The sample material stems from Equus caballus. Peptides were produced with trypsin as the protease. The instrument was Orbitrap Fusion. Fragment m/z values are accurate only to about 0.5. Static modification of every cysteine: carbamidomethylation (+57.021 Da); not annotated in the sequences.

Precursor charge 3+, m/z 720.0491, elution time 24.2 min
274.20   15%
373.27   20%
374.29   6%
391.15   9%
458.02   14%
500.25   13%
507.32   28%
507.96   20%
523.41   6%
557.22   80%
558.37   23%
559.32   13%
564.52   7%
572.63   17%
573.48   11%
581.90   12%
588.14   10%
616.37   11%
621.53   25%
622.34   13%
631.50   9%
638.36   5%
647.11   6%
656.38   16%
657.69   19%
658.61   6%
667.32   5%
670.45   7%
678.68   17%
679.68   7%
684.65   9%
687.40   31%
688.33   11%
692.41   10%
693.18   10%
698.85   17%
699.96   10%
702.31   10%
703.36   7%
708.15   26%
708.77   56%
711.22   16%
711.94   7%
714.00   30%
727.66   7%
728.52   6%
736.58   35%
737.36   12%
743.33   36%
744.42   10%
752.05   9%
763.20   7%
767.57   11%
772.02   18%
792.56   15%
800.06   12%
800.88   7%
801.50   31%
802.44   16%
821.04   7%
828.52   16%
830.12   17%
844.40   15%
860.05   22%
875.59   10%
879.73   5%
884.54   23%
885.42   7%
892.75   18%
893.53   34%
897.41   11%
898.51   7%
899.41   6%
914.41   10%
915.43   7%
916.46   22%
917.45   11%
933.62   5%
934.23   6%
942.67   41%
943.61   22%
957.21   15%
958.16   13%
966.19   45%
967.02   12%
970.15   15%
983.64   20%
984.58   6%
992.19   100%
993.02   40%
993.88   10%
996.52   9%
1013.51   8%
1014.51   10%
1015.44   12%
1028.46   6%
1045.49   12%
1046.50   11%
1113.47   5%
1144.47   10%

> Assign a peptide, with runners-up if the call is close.
VKYPQAPIVM(+15.99)GNTSVGPEVR
Confidence: 0.99
Not ruled out: none close

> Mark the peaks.
y2 at 274.20 | y4 at 500.25 | y5 at 557.22 | y6 at 656.38 | y7 at 743.33 | y8 at 844.40 | y10 at 1015.44 | y11++ at 581.90 | y12++ at 631.50 | y14++ at 736.58 | y15++ at 772.02 | y17++ at 884.54 | y18++ at 966.19 | b3 at 391.15 | b5 at 616.37 | b6 at 687.40 | b8 at 897.41 | b9 at 996.52 | b12++ at 657.69 | b13++ at 708.77 | b14++ at 752.05 | b15++ at 801.50 | b16++ at 830.12 | b18++ at 942.67 | b19++ at 992.19 | y6-H2O at 638.36 | b16-H2O++ at 821.04 | y5 isotope at 558.37 | b6 isotope at 688.33 | y7 isotope at 744.42 | b8 isotope at 898.51

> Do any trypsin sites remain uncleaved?
1, namely after K2.